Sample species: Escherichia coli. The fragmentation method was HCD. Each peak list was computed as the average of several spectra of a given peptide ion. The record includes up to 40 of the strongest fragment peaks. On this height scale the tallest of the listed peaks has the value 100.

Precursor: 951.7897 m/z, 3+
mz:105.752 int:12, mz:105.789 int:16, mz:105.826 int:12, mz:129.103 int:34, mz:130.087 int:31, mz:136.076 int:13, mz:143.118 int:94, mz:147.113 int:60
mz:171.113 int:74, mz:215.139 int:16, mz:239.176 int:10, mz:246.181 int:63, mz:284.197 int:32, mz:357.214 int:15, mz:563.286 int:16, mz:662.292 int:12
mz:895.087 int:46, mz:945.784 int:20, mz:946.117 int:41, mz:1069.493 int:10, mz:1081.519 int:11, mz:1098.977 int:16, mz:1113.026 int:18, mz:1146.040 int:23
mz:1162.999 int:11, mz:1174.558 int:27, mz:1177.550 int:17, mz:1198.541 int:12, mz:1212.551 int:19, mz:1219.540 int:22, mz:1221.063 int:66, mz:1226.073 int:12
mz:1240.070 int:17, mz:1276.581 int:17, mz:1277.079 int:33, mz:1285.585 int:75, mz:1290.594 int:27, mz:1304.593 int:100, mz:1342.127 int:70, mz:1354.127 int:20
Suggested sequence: AVIESENSAERDQLLENLQEGMEVK plus a sodium ion in place of a proton (+21.982 Da), site not determined, probability 99%
Protein: Small ribosomal subunit protein bS1 (rpsA, P0AG67)
Annotated peaks: 129.103: y(1)-H2O, 130.087: y(1)-NH3, 143.118: a(2), 147.113: y(1), 171.113: b(2), 246.181: y(2), 284.197: b(3), 357.214: y(3)-H2O, 563.286: y(5), 895.087: y(23)^3, 945.784: precursor-H2O^3, 946.117: precursor-NH3^3, 1069.493: y(9), 1113.026: y(19)^2, 1146.040: b(20)^2, 1174.558: b(21)^2, 1177.550: y(20)^2, 1198.541: y(10), 1212.551: y(21)-NH3^2, 1221.063: y(21)^2, 1240.070: b(22)^2, 1276.581: y(22)-H2O^2, 1277.079: y(22)-NH3^2, 1285.585: y(22)^2, 1304.593: b(23)^2, 1342.127: y(23)^2, 1354.127: b(24)^2